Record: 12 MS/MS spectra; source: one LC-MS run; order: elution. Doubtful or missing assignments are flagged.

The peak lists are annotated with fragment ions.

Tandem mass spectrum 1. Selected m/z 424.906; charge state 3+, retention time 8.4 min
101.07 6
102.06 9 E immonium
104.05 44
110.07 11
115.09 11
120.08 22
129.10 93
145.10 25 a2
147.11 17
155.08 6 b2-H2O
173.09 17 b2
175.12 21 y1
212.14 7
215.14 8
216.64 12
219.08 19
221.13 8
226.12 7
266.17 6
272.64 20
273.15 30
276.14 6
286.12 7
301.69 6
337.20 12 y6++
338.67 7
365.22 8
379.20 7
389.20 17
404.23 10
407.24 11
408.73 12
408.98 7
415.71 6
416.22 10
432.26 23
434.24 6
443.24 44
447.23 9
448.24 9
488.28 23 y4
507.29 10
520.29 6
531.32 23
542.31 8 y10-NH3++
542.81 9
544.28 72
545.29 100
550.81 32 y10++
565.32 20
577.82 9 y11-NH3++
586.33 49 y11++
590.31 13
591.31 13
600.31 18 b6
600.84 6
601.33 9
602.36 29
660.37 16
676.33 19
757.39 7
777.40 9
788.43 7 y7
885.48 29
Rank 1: TAGRVN[Deamidated]GKELAR (99%)
Taxon: Akkermansia muciniphila

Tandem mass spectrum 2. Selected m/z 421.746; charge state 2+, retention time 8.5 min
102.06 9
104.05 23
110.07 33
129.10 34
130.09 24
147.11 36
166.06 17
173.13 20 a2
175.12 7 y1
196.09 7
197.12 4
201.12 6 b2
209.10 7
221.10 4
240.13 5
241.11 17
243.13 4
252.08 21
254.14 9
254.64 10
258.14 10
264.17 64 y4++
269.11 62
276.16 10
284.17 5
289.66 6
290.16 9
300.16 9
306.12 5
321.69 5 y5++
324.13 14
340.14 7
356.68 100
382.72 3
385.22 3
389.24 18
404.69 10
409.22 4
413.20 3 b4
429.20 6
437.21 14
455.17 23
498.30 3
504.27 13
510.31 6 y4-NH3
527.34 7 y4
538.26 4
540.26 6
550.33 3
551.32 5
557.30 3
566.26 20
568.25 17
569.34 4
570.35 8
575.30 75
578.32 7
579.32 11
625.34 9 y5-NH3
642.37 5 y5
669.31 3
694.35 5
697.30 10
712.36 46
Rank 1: TVDPVRR (30%)

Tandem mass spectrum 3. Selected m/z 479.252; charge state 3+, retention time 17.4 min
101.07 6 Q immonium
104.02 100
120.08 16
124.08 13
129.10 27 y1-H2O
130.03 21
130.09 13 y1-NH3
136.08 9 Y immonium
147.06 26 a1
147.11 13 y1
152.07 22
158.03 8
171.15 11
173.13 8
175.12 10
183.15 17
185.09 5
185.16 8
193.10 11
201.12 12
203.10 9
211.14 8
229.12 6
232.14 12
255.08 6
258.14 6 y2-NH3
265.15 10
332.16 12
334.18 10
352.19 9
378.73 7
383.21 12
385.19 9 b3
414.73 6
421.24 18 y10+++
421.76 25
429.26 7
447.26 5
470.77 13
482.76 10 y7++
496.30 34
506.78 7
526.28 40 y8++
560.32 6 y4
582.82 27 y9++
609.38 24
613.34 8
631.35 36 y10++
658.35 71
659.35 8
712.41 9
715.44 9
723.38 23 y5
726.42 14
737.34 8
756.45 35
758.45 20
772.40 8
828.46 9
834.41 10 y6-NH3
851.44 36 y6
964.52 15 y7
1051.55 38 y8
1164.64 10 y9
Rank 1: C[Propionamide]PLSIQYREQK (90%)
Taxon: Akkermansia muciniphila

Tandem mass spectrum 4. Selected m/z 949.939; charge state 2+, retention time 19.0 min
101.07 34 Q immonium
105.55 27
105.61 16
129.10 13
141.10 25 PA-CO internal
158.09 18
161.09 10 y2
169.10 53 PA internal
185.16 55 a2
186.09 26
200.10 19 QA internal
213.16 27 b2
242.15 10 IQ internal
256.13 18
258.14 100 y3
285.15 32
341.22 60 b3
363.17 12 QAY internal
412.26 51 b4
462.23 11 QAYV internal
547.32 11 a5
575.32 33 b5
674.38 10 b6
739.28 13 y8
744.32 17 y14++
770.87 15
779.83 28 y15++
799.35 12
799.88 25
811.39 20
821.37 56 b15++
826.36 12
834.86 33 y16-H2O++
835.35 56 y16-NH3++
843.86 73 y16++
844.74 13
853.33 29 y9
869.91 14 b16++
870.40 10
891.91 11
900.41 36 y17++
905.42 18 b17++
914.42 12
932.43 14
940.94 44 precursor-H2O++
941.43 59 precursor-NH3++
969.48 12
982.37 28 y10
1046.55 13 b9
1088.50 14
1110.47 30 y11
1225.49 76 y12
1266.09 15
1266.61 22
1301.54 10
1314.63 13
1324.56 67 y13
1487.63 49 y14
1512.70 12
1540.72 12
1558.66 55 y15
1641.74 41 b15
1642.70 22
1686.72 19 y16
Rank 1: VIQAYVDKENGGSEEPAA with a sodium ion in place of a proton (+21.982 Da); the site is not settled (90%)
Taxon: Akkermansia muciniphila

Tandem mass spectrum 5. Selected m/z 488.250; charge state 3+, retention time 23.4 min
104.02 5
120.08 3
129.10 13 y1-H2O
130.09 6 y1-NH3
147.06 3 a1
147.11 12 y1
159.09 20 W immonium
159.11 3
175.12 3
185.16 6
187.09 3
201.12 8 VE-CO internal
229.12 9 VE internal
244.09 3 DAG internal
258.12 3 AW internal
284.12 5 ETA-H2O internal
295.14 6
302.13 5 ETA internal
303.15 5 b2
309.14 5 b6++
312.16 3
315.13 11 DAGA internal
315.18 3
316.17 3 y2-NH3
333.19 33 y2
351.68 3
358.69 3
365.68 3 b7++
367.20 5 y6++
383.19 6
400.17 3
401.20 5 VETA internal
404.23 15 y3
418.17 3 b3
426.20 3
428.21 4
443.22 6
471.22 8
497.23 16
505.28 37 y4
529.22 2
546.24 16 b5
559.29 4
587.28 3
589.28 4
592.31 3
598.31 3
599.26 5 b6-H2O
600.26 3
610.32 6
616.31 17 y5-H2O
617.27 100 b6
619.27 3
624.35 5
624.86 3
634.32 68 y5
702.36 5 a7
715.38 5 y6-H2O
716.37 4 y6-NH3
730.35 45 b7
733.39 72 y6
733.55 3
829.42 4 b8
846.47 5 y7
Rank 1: C[Propionamide]KDAGAIVETAWK (75%)

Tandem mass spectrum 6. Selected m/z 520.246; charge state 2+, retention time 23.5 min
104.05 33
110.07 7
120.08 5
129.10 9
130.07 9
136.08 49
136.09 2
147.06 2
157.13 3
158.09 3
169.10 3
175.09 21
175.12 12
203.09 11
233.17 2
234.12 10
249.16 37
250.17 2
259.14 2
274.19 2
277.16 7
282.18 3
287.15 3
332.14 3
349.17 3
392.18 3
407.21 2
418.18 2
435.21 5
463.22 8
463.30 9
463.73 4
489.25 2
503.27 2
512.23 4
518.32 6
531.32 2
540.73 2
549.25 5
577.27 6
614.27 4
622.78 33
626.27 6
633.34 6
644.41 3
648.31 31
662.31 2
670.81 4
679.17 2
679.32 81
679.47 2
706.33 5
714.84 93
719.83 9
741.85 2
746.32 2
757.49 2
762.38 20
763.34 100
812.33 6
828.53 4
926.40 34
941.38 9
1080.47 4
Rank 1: no peptide assigned

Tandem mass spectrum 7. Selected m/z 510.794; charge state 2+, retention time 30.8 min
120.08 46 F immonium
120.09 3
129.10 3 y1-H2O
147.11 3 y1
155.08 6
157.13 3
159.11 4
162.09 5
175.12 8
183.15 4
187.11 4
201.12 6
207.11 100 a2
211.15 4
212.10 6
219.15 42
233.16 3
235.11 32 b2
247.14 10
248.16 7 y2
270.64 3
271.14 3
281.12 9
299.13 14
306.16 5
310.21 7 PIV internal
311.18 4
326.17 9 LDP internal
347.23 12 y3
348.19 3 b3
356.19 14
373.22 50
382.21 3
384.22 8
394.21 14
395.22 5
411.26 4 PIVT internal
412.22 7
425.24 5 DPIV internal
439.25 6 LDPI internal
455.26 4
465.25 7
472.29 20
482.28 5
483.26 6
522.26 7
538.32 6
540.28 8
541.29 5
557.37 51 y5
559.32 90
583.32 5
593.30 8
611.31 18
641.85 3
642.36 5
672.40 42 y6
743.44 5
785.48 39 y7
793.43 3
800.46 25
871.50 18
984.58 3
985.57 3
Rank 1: SFLDPIVTK with an M+1 precursor (99%)
Taxon: Akkermansia muciniphila

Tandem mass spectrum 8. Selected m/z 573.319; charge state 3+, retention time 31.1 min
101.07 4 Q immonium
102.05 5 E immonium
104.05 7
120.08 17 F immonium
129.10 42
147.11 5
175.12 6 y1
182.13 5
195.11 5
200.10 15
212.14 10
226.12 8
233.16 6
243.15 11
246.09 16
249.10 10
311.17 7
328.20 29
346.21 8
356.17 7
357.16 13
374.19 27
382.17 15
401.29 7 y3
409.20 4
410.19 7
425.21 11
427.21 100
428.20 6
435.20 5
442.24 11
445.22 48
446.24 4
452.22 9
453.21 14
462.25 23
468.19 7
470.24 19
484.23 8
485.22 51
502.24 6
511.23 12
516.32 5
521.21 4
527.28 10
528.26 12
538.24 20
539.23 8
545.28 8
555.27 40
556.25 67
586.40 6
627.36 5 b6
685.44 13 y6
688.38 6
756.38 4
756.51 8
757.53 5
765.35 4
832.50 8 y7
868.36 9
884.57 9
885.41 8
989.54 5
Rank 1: GRLQTAEEFGNIIIR with an M+1 precursor (65%)

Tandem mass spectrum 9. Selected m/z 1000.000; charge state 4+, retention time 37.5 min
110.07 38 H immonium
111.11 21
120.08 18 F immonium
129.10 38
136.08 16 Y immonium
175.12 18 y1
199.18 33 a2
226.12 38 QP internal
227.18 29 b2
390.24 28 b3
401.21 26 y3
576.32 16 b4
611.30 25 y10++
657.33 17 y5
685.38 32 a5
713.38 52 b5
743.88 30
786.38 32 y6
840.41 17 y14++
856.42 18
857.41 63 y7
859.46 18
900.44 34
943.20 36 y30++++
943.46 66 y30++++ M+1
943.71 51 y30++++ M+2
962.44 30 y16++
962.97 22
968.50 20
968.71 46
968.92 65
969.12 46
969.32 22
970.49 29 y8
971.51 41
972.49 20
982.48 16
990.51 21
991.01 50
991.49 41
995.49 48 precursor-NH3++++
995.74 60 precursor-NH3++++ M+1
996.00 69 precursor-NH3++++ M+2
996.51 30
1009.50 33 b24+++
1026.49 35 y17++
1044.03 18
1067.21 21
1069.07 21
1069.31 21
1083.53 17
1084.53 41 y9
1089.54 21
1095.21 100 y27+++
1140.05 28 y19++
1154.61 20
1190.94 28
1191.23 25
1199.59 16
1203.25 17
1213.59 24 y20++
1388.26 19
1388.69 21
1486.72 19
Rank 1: LIYWHPDQKFELFNLKEDISEEHNLAEQQPER with an M+1 precursor (98%)
Taxon: Akkermansia muciniphila

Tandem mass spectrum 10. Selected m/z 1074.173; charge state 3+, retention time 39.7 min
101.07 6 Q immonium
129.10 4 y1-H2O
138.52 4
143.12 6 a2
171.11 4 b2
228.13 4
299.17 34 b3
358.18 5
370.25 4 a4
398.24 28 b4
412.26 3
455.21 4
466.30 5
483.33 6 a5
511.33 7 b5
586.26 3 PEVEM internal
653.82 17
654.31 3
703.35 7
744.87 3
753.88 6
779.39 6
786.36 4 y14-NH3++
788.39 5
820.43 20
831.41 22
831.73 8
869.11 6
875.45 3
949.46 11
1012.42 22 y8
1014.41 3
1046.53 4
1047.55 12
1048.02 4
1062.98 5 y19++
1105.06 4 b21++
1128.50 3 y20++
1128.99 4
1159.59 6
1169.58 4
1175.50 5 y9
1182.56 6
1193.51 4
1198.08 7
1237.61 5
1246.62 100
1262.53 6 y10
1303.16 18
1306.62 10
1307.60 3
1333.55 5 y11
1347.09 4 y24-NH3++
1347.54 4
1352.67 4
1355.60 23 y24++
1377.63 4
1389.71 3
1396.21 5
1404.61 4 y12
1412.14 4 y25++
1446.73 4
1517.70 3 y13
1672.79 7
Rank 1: GIQVLPEVEMPGHNMALAASYPEFCC[Propionamide]NTK (35%)

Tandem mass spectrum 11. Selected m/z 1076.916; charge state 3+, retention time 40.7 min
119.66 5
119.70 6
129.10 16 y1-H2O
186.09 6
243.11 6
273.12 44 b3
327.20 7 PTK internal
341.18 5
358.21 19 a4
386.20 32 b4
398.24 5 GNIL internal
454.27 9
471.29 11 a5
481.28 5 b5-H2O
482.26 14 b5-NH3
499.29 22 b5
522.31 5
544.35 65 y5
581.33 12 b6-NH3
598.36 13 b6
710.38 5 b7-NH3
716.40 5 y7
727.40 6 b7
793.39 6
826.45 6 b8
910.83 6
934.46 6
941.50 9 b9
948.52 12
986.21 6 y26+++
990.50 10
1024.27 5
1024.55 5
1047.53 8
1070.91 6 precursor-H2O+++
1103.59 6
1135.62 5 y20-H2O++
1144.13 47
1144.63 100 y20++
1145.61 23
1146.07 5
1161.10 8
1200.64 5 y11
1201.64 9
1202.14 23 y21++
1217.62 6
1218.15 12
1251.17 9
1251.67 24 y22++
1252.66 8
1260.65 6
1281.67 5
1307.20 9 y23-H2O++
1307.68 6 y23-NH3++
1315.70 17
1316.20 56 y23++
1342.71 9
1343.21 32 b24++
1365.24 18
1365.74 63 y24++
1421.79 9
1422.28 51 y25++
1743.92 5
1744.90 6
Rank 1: TGNILVEVDPKYFRPAEVEQ[Deamidated]LLGDPTKAK (55%) / TGNILVEVDPKYFRPAEVEQLLGDPTKAK with an M+1 precursor (25%)
Deamidation and a 13C precursor both add about 1 Da.

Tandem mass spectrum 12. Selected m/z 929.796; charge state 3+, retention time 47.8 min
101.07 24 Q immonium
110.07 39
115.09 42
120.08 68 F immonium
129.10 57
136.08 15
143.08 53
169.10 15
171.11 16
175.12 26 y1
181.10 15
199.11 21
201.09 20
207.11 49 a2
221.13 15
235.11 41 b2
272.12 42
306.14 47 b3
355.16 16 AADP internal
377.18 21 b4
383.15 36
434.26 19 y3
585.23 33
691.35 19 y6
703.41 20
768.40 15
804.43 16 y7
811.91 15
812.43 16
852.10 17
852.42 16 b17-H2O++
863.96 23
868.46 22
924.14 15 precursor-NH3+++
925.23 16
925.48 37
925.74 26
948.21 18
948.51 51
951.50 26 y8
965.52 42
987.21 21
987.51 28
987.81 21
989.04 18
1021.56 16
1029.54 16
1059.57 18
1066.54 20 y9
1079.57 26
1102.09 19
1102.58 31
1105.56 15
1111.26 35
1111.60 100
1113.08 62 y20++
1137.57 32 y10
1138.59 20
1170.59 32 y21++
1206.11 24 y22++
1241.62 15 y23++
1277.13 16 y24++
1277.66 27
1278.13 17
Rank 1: SFAAADPLTDKIGQNVADFLAADMKR and a sodium ion in place of a proton (+21.982 Da), position not fixed by the fragments (40%)

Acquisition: The biological material was derived from Akkermansia muciniphila ATCC BAA-835. Recorded for this sample: strain: MucT (ATCC BAA-835); material: cells; medium: basal medium; treatment: vehicle control; time: 21 h. Peptides were generated by digestion with trypsin. Acquired on Orbitrap Exploris 480 with HCD.